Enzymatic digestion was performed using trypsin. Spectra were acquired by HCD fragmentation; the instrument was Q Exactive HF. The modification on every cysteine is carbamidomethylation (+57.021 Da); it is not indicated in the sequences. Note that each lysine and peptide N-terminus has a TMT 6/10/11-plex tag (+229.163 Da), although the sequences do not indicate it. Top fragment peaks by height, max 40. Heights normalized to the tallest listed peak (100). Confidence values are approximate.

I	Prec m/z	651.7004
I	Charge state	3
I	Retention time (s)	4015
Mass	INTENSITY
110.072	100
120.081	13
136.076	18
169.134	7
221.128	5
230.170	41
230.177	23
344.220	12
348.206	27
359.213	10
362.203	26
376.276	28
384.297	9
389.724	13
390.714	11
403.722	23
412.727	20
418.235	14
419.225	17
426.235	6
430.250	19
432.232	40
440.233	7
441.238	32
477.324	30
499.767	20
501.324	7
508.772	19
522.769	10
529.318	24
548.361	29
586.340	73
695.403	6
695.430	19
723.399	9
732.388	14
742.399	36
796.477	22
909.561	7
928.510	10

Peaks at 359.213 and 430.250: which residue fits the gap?
The spacing of 71.037 matches alanine (A), whose residue mass is 71.037.

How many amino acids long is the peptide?
Length: 14 residues.

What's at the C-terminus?
K = lysine.

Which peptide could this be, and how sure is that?
EAVGHTGYLTFATK
P(correct): 99%
Could also be: n/a

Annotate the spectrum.
110.072	imm. H
120.081	imm. F
136.076	imm. Y
230.170	whole tag
359.213	b(1)
362.203	b(5)^2+
376.276	y(1)
403.722	b(6)-H2O^2+
412.727	b(6)^2+
430.250	b(2)
432.232	b(7)-H2O^2+
441.238	b(7)^2+
477.324	y(2)
501.324	a(3)
522.769	b(8)^2+
529.318	b(3)
548.361	y(3)
586.340	b(4)
695.403	a(5)
695.430	y(4)
723.399	b(5)
796.477	y(5)
909.561	y(6)